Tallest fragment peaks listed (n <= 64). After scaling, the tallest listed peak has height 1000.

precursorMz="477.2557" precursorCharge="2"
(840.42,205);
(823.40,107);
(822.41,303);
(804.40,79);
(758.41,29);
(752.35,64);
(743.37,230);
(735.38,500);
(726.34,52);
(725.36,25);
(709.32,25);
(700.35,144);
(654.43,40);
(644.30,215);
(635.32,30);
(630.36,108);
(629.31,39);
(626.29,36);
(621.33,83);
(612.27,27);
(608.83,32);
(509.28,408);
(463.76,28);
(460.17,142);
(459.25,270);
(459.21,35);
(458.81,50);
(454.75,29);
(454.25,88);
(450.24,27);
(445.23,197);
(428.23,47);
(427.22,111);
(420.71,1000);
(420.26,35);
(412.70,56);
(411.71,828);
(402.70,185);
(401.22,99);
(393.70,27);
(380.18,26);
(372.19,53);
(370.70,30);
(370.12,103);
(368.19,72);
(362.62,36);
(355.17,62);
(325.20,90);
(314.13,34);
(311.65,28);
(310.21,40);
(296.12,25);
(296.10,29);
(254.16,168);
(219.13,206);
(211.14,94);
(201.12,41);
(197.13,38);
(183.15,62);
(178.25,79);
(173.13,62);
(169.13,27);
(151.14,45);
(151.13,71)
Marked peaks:
* 219.13 = y2
* 644.30 = y6
* 743.37 = y7
* 372.19 = y7++
* 840.42 = y8
* 420.71 = y8++
* 211.14 = b2
* 310.21 = b3
* 621.33 = b6
* 735.38 = b7
* 368.19 = b7++
* 822.41 = b8
* 411.71 = b8++
* 201.12 = y2-H2O
* 626.29 = y6-H2O
* 725.36 = y7-H2O
* 726.34 = y7-NH3
* 804.40 = b8-H2O
* 402.70 = b8-H2O++
* 183.15 = a2
* 169.13 = internal PV-CO
* 197.13 = internal PV
Putative peptide: IPVSSHNSL
How sure: 99%
Mods: none
Explained intensity: 58%
Precursor neutral mass: 952.497 Da
Residues whose order the peaks leave open: S4-H6

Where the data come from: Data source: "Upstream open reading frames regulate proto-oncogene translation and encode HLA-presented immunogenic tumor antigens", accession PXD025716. The material is from Homo sapiens. Conditions of this sample: material: CD34-enriched hematopoietic progenitor cells from mobilized blood; clinical group: benign (no hematological malignancy); extract: HLA class I peptides (W6/32 immunoaffinity); method: nano-LC-MS/MS, Orbitrap Fusion Lumos, CID, positive. The peptides went into the measurement without being digested by a protease. Fragmentation used: CID.